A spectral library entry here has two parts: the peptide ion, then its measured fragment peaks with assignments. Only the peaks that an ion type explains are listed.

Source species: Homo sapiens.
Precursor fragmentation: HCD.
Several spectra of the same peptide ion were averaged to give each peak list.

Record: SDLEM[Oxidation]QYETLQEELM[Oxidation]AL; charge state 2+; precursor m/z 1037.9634
203.140: 23 [y2] | 286.177: 36 [y3-CH4SO] | 316.151: 40 [b3]
332.165: 54 [y3-H2O] | 343.199: 16 [int TLQ] | 350.175: 100 [y3]
369.142: 28 [int QEE-H2O] | 372.158: 69 [int LEM[Oxidation]-H2O] | 387.148: 62 [int QEE]
390.170: 47 [int LEM[Oxidation]] | 405.145: 25 [int EM[Oxidation]Q] | 427.180: 17 [b4-H2O]
439.165: 23 [int M[Oxidation]QY] | 445.194: 49 [b4] | 463.260: 22 [y4]
472.242: 20 [int ETLQ] | 500.236: 32 [int LQEE] | 505.193: 20 [int DLEM[Oxidation]]
518.231: 17 [int LEM[Oxidation]Q] | 568.208: 27 [int EM[Oxidation]QY] | 574.218: 18 [b5-H2O]
592.229: 47 [b5] | 656.289: 23 [b6-CH4SO] | 702.277: 22 [b6-H2O]
720.288: 57 [b6] | 819.354: 21 [b7-CH4SO] | 865.342: 19 [b7-H2O]
883.352: 50 [b7] | 1012.394: 34 [b8] | 1095.433: 40 [b9-H2O]
1113.444: 35 [b9] | 1208.518: 32 [b10-H2O] | 1226.528: 23 [b10]
Match confidence: secure, 99%

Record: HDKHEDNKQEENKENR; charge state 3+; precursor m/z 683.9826
175.119: 16 [y1] | 225.099: 20 [a2] | 235.084: 10 [b2-H2O]
253.093: 100 [b2] | 289.162: 38 [y2] | 381.187: 21 [b3]
418.206: 9 [y3] | 500.236: 11 [b4-H2O] | 502.732: 21 [b8++]
515.235: 10 [y8-NH3++] | 644.815: 17 [y10++] | 660.339: 24 [y5]
677.972: 27 [precursor-H2O+++] | 678.309: 70 [precursor-NH3+++] | 762.316: 27 [b6]
766.853: 14 [y12++] | 789.382: 28 [y6] | 835.377: 45 [y13++]
890.917: 23 [y14-NH3++] | 899.421: 33 [y14++] | 899.931: 42 [y14++ iso1]
918.424: 52 [y7] | 948.419: 15 [y15-NH3++] | 956.940: 20 [y15++]
957.439: 38 [y15++ iso1] | 1046.476: 34 [y8]
Match confidence: secure, 99%